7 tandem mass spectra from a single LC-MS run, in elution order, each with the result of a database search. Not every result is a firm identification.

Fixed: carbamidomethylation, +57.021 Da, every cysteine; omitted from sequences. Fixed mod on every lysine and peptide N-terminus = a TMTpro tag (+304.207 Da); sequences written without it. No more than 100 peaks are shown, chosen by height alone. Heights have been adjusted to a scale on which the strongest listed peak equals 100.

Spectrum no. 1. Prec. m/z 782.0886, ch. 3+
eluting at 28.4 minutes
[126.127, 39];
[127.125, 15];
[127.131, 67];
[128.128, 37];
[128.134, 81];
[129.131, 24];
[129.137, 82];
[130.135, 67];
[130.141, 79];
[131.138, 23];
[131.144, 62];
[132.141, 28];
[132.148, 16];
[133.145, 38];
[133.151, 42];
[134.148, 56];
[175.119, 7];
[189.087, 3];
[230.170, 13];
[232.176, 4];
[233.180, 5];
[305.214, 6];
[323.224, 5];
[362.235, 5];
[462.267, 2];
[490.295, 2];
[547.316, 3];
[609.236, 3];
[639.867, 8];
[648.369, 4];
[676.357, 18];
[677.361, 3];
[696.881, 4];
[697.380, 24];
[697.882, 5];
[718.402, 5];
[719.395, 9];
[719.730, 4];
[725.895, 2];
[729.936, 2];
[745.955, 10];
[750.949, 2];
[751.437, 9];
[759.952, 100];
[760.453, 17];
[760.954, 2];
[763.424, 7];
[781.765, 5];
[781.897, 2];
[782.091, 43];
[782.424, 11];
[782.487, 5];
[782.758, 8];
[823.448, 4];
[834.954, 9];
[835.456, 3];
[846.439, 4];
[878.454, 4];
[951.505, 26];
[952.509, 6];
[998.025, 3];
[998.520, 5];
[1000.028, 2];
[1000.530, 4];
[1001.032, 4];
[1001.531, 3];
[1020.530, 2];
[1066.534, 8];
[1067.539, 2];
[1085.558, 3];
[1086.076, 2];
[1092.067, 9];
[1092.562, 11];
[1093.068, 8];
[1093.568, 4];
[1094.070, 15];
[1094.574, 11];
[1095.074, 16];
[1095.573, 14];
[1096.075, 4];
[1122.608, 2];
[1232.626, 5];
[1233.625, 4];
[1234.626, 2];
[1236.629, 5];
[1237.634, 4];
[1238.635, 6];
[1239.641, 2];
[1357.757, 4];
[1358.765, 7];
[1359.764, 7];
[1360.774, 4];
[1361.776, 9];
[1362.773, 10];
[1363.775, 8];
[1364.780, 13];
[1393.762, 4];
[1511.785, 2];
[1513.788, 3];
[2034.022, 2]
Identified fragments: none
Hits: unknown
Observed mass: 2343.244 Da

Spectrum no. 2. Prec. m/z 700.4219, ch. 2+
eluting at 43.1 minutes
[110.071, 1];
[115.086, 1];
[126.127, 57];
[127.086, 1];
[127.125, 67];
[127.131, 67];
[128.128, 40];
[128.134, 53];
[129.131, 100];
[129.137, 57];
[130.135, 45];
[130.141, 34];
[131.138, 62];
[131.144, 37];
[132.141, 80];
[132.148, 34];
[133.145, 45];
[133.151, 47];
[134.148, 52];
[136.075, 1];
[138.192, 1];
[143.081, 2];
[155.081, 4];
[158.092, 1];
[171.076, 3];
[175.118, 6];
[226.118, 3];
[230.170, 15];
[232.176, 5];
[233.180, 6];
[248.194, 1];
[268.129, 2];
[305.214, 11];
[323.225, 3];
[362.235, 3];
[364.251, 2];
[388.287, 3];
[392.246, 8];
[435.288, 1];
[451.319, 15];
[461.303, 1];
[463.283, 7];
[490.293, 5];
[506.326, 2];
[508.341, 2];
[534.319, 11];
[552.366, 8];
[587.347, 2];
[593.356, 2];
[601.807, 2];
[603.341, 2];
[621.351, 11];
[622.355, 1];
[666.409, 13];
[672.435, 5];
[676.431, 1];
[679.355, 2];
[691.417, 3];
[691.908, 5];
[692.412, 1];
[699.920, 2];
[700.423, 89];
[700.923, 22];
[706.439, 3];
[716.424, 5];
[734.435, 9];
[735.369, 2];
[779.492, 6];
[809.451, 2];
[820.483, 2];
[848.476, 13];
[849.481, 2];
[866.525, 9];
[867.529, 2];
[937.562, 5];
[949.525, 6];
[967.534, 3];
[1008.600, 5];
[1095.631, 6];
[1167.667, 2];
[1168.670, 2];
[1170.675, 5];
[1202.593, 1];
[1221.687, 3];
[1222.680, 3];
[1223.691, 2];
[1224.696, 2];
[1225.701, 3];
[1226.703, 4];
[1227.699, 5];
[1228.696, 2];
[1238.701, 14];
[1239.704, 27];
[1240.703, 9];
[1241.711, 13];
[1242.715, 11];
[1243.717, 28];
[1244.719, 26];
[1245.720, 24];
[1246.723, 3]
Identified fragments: none
Hits: no confident match
Observed mass: 1398.829 Da

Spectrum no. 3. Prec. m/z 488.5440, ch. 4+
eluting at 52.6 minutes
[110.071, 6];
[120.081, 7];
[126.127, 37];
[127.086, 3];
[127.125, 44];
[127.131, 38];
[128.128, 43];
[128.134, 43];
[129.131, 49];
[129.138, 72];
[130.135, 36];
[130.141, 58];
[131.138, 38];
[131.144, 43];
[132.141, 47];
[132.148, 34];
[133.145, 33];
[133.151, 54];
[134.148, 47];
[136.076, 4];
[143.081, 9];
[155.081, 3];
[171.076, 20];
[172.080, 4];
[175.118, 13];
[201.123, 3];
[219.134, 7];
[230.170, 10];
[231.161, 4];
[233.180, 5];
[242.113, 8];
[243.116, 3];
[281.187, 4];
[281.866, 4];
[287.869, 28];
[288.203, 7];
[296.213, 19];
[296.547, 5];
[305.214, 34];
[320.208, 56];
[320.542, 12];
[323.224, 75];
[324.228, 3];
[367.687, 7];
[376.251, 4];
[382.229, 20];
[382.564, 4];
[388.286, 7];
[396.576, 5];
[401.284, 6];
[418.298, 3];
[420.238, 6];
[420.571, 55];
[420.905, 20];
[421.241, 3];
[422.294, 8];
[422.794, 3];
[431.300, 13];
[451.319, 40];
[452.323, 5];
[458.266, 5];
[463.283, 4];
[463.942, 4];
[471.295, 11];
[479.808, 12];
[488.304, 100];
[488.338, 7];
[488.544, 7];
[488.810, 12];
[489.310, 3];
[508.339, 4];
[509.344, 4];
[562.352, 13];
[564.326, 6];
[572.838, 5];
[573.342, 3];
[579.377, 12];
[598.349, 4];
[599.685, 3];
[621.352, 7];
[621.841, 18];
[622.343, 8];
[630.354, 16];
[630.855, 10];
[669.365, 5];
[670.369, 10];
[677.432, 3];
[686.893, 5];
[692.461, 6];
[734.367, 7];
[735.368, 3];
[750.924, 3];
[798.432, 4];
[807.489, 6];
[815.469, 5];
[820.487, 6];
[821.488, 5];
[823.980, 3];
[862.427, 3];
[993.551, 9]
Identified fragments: 451.319 is y1, 579.377 is y2, 692.461 is y3, 807.489 is y4, 993.551 is y6, 231.161 is b1(2+), 422.294 is b4(2+), 281.866 is b4(3+), 479.808 is b5(2+), 320.208 is b5(3+), 572.838 is b7(2+), 382.229 is b7(3+), 630.354 is b8(2+), 420.571 is b8(3+), 686.893 is b9(2+), 458.266 is b9(3+), 750.924 is b10(2+), 562.352 is y2-NH3, 471.295 is b5-NH3(2+), 564.326 is b7-NH3(2+), 621.352 is b8-H2O(2+), 621.841 is b8-NH3(2+), 488.544 is parent(4+), 305.214 is intact tag, 126.127 is tag reporter, 127.125 is tag reporter, 127.131 is tag reporter, 128.128 is tag reporter, 128.134 is tag reporter, 129.131 is tag reporter, 129.138 is tag reporter, 130.135 is tag reporter, 130.141 is tag reporter, 131.138 is tag reporter, 131.144 is tag reporter, 132.141 is tag reporter, 132.148 is tag reporter, 133.145 is tag reporter, 133.151 is tag reporter, 134.148 is tag reporter, 320.542 is b5(3+)+i, 382.564 is b7(3+)+i, 420.905 is b8(3+)+i, 421.241 is b8(3+)+2i, 422.794 is b4(2+)+i, 452.323 is y1+i, 573.342 is b7(2+)+i, 622.343 is b8-NH3(2+)+i, 630.855 is b8(2+)+i
Hits:
1. RLLRDADDLQK - 85%
2. anything else - 15%
Matched intensity: 70%
Protein: Apolipoprotein E (APOE, P02649)
Observed mass: 1950.147 Da

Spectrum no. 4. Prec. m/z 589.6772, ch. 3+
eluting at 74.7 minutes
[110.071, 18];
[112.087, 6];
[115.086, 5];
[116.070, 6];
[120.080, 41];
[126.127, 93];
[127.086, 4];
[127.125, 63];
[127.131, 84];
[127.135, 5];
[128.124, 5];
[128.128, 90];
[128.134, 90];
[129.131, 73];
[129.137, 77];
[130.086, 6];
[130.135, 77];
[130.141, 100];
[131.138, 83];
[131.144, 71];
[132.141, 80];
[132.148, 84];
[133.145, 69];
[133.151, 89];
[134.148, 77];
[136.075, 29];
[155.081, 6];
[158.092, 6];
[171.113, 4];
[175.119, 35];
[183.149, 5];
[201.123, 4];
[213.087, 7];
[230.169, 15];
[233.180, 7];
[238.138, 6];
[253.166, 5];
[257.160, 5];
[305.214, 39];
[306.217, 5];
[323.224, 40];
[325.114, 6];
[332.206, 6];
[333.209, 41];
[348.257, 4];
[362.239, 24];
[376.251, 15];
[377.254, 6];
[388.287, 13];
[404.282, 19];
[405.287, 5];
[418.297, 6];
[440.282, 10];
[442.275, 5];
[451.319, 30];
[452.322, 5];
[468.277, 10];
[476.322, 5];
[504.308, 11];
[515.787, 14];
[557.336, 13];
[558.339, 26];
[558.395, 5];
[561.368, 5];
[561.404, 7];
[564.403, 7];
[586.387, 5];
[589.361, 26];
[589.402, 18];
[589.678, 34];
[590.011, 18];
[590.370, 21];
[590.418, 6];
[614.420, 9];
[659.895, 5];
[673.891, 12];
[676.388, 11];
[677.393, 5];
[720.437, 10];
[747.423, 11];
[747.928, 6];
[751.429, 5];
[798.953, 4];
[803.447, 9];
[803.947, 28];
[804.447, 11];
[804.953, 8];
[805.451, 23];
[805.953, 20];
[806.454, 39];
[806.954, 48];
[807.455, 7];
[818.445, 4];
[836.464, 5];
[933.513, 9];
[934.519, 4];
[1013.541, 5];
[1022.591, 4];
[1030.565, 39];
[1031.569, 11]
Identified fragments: 175.119 is y1, 836.464 is y7, 933.513 is y8, 1030.565 is y9, 515.787 is y9(2+), 468.277 is b1, 673.891 is b9(2+), 747.423 is b10(2+), 158.092 is y1-NH3, 257.160 is y2-NH3, 818.445 is y7-H2O, 1013.541 is y9-NH3, 720.437 is b3-NH3, 440.282 is a1, 589.678 is parent(3+), 112.087 is Imm-R-NH3, 120.080 is Imm-F, 136.075 is Imm-Y, 305.214 is intact tag, 126.127 is tag reporter, 127.125 is tag reporter, 127.131 is tag reporter, 127.135 is tag reporter, 128.124 is tag reporter, 128.128 is tag reporter, 128.134 is tag reporter, 129.131 is tag reporter, 129.137 is tag reporter, 130.135 is tag reporter, 130.141 is tag reporter, 131.138 is tag reporter, 131.144 is tag reporter, 132.141 is tag reporter, 132.148 is tag reporter, 133.145 is tag reporter, 133.151 is tag reporter, 134.148 is tag reporter, 306.217 is intact tag+i, 590.011 is parent(3+)+i, 747.928 is b10(2+)+i, 934.519 is y8+i, 1031.569 is y9+i
Hits:
1. YLRPPNTSLFVR - 95%
Matched intensity: 70%
Protein: Serine/arginine-rich splicing factor 10 (SRSF10, O75494)
Observed mass: 1766.010 Da

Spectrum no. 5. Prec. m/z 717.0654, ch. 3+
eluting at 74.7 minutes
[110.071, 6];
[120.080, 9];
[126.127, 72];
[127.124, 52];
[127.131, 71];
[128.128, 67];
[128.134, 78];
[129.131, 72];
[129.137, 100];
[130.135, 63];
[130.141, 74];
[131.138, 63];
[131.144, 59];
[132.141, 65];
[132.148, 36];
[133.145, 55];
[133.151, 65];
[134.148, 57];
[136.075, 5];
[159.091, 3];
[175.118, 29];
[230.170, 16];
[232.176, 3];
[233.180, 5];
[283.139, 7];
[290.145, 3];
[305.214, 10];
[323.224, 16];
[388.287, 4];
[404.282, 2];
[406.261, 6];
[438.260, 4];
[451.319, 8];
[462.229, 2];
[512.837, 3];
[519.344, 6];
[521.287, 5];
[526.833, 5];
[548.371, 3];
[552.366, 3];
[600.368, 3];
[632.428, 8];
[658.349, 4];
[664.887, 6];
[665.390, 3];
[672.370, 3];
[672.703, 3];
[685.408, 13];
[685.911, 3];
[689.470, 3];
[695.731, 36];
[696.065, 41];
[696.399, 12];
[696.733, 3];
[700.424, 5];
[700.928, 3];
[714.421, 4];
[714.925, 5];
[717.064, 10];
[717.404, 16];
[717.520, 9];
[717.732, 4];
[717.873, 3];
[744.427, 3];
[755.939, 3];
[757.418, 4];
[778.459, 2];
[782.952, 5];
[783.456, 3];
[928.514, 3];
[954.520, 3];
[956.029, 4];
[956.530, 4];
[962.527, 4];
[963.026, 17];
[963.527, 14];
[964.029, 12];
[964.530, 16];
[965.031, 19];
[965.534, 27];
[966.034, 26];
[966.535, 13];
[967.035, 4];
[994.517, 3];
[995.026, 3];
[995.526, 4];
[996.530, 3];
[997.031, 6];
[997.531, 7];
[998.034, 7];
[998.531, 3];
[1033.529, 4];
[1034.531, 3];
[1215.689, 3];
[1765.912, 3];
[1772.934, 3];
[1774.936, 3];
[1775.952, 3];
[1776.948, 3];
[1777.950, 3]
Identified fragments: 175.118 is y1, 290.145 is y2, 462.229 is y4, 406.261 is b1, 521.287 is b2, 526.833 is b4(2+), 600.368 is b5(2+), 664.887 is b6(2+), 714.421 is b7(2+), 658.349 is y6-CH4SO, 757.418 is y7-CH4SO, 1033.529 is y9-CH4SO, 695.731 is parent-CH4SO(3+), 717.064 is parent(3+), 120.080 is Imm-F, 305.214 is intact tag, 126.127 is tag reporter, 127.124 is tag reporter, 127.131 is tag reporter, 128.128 is tag reporter, 128.134 is tag reporter, 129.131 is tag reporter, 129.137 is tag reporter, 130.135 is tag reporter, 130.141 is tag reporter, 131.138 is tag reporter, 131.144 is tag reporter, 132.141 is tag reporter, 132.148 is tag reporter, 133.145 is tag reporter, 133.151 is tag reporter, 134.148 is tag reporter, 665.390 is b6(2+)+i, 696.065 is parent-CH4SO(3+)+i, 696.399 is parent-CH4SO(3+)+2i, 696.733 is parent-CH4SO(3+)+3i, 714.925 is b7(2+)+i, 717.404 is parent(3+)+i, 717.732 is parent(3+)+2i, 1034.531 is y9-CH4SO+i
Hits:
1. TDKVFEVM(ox)LATDR - 98%
Matched intensity: 77%
Protein: Protein-L-isoaspartate(D-aspartate) O-methyltransferase (PCMT1, P22061)
Observed mass: 2148.174 Da

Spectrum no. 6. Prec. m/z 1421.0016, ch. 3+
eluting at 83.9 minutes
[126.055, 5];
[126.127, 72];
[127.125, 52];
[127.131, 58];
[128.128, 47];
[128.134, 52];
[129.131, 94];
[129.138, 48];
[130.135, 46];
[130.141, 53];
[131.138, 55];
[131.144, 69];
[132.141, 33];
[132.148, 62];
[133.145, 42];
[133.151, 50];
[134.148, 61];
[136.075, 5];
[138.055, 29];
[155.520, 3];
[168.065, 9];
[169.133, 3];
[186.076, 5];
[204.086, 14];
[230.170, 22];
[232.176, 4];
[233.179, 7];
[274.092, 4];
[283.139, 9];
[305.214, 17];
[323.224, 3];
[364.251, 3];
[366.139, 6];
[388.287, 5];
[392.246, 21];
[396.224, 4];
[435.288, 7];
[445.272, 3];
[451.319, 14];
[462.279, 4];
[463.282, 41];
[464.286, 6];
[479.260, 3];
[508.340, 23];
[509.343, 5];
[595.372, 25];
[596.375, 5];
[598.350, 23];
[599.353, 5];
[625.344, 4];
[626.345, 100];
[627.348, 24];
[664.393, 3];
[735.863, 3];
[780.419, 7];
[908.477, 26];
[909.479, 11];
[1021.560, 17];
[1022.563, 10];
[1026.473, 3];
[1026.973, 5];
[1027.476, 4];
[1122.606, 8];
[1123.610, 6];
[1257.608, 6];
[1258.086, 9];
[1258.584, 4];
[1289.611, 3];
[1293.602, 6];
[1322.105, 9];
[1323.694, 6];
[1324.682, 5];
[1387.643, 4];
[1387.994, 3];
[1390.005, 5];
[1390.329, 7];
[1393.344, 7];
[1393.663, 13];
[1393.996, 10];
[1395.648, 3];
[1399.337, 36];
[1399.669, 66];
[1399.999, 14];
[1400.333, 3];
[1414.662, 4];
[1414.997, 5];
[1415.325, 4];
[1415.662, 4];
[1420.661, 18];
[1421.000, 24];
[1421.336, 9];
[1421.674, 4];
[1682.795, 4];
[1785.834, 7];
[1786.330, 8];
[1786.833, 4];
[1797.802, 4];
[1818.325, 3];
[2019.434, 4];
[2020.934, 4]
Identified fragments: none
Hits: no peptide assigned
Observed mass: 4259.983 Da

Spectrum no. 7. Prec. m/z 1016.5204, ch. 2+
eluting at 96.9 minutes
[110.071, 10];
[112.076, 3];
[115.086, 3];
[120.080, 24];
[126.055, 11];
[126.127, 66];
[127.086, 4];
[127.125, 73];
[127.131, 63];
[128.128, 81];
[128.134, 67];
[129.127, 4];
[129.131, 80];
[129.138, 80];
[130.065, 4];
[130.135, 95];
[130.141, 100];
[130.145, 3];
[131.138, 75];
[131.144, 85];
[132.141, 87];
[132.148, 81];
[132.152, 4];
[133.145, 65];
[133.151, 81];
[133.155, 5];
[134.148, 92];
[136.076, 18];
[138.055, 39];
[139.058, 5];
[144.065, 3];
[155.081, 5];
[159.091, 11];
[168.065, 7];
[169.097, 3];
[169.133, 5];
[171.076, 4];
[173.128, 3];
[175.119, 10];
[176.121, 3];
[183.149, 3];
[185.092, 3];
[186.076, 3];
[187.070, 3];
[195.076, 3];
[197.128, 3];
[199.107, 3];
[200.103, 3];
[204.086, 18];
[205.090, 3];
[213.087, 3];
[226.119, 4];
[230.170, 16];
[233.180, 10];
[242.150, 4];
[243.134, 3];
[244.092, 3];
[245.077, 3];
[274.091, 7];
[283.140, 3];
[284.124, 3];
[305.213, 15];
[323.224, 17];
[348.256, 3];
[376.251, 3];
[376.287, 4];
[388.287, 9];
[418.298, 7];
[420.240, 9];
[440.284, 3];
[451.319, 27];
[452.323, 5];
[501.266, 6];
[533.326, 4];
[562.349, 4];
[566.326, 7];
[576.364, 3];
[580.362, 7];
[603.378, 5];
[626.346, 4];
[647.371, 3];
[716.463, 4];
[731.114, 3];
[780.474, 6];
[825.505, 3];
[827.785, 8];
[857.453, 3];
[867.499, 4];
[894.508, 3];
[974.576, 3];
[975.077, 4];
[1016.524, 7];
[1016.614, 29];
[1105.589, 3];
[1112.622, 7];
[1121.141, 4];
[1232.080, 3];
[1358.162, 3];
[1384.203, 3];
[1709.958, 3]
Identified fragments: none
Hits: no confident match
Observed mass: 2031.026 Da

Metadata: The sample comes from Homo sapiens. The peptides result from digestion with trypsin. Fragment spectra were generated by HCD and measured on Orbitrap Exploris 480.